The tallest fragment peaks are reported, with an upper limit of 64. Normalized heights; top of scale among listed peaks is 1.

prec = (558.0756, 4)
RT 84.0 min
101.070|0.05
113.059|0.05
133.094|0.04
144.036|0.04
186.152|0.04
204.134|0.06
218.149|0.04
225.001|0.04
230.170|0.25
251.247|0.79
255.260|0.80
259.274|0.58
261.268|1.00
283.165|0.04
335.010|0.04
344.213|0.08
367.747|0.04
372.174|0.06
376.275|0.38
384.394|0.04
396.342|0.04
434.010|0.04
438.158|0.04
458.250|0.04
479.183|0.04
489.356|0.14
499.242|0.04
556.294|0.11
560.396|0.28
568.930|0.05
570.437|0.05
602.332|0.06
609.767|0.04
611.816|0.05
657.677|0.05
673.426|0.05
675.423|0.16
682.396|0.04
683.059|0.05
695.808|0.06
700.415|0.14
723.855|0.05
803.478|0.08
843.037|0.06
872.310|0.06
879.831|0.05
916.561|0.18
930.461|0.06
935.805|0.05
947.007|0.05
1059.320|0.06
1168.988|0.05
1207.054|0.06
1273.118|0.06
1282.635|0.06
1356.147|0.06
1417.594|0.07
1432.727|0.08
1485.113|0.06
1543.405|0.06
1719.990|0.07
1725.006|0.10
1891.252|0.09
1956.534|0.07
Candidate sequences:
1. (+229.16)-GGPDREK(+229.16)DIQDAIK(+229.16) (99%)
Precursor error: -0.0 ppm
Intensity explained: 23%
Organism: Mytilus galloprovincialis
Order not fixed by the main ion series: G1-G2, P3-D4, R5-D8
Fragment assignments: 101.070 is imm. Q, 230.170 is whole tag, 344.213 is b2, 376.275 is y1, 489.356 is y2, 556.294 is b4, 560.396 is y3, 675.423 is y4, 803.478 is y5, 916.561 is y6

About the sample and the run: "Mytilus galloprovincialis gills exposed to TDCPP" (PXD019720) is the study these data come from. This one is from Mytilus galloprovincialis. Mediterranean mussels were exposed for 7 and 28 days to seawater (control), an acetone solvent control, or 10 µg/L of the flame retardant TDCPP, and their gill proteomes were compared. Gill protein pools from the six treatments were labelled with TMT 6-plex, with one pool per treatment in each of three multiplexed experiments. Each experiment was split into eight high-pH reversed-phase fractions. Recorded for this sample: run type: fraction series; material: gills; mixed conditions: control, solvent control (acetone) and TDCPP 10 µg/L at 7 and 28 days; extract: high pH reversed-phase peptide fraction; fraction: fraction 3. Proteolysis: trypsin. Which instrument? LTQ Orbitrap Elite.